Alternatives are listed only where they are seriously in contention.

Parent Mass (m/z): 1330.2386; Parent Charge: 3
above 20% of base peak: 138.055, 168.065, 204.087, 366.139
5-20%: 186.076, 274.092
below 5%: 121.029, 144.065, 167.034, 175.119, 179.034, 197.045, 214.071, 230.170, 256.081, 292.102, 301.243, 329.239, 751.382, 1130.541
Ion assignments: no ion series assigned
Suggested sequence: none found

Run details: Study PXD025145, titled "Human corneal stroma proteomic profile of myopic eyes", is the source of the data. Origin (species): Homo sapiens. Conditions of this sample: run type: fraction series; material: corneal stroma tissue (surgical lenticule); clinical group: myopia; tmt channels: low myopia (3 pools) and high myopia (3 pools); fraction: fraction 5. Proteolysis was carried out with trypsin. The peptide ions were fragmented by HCD; the mass spectrometer was Q Exactive.